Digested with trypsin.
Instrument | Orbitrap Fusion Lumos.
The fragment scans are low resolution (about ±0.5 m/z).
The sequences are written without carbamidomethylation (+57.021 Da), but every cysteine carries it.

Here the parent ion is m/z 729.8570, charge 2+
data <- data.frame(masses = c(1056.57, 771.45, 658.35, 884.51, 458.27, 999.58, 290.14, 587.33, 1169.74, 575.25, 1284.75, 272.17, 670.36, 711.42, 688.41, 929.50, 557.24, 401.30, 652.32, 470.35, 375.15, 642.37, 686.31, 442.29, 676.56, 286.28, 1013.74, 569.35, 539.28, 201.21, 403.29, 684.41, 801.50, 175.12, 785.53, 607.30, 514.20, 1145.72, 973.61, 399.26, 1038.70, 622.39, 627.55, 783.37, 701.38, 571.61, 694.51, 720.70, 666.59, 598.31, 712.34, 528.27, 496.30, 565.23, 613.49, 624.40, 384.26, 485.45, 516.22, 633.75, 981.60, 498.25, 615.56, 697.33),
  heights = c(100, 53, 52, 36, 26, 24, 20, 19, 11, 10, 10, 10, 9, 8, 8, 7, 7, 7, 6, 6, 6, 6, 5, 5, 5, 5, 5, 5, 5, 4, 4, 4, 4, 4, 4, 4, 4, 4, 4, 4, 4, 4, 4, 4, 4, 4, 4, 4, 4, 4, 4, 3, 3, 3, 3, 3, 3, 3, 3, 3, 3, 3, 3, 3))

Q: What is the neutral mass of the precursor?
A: The neutral mass is 1457.699 Da, from (m/z − 1.00728) × 2.

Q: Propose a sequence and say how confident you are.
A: SSDLGDLLAEGPER (confidence 0.99)

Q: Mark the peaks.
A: 1056.57 = y10, 771.45 = y7, 658.35 = y6, 884.51 = y8, 458.27 = y4, 999.58 = y9, 290.14 = b3, 587.33 = y5, 1169.74 = y11, 575.25 = b6, 1284.75 = y12, 272.17 = b3-H2O, 670.36 = b7-H2O, 688.41 = b7, 557.24 = b6-H2O, 401.30 = y3, 375.15 = a4, 442.29 = b5-H2O, 286.28 = y2-H2O, 569.35 = y5-H2O, 403.29 = b4, 801.50 = b8, 783.37 = b8-H2O, 384.26 = y3-NH3, 981.60 = y9-H2O

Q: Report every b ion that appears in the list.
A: b3, b4, b6, b7 and b8.

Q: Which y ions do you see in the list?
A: y3, y4, y5, y6, y7, y8, y9, y10, y11 and y12.